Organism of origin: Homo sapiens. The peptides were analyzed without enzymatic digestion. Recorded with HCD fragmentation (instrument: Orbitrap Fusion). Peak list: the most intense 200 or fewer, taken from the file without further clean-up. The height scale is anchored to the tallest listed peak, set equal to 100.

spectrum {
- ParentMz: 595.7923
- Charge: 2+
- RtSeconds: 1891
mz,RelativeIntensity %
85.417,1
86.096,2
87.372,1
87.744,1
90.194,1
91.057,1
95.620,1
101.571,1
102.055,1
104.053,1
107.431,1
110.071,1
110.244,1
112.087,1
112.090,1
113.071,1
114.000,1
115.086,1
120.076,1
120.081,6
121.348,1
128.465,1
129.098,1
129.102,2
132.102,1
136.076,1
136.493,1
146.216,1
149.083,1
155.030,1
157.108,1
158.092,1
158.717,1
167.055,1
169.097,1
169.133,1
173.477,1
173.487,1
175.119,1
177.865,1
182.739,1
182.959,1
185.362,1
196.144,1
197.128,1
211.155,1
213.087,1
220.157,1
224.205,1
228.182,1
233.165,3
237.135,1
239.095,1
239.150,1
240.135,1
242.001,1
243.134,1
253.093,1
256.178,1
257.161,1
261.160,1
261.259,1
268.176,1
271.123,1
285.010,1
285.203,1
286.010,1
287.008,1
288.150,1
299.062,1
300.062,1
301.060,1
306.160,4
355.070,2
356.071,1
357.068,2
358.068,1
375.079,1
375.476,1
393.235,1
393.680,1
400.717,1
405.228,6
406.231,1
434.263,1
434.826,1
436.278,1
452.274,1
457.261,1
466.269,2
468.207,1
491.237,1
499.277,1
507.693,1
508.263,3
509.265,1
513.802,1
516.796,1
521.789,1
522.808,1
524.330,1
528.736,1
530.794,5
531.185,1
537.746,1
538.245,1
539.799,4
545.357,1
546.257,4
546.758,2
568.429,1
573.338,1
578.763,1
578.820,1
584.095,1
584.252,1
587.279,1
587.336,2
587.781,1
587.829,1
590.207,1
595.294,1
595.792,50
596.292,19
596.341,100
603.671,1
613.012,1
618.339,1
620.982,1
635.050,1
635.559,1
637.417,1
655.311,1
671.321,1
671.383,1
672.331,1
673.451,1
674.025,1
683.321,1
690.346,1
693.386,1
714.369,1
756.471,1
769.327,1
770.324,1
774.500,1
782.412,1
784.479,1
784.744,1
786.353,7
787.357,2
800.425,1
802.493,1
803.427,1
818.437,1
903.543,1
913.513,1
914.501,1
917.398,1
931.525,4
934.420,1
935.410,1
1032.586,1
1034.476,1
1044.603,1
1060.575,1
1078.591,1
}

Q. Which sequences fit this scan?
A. RVHDYDMRV
Est. probability: 99%

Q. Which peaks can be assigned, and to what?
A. 104.053 Imm-M, 110.071 Imm-H, 112.087 Imm-R-17, 136.076 Imm-Y, 228.182 a2, 239.150 b2-17, 256.178 b2, 257.161 y2-17, 393.235 b3, 393.680 b6^2, 405.228 y3, 406.231 y3 13C, 468.207 y7^2, 491.237 b4-17, 508.263 b4, 509.265 b4 13C, 528.736 b8-17^2, 531.185 int. HDYD, 587.279 precursor-17^2, 587.781 precursor-17^2 13C, 595.792 precursor^2, 596.292 precursor^2 13C, 671.321 b5, 683.321 y5, 769.327 b6-17, 770.324 b6-17 13C, 786.353 b6, 787.357 b6 13C, 917.398 b7, 935.410 y7, 1034.476 y8
Apparently also in the isolation window: FLKRKEEEL, charge 2, m/z 596.34; its peaks: 132.102 y1, 261.160 b2, 545.357 b4, 673.451 b5, 802.493 b6, 803.427 y6, 931.525 y7, 1044.603 y8, 1060.575 b8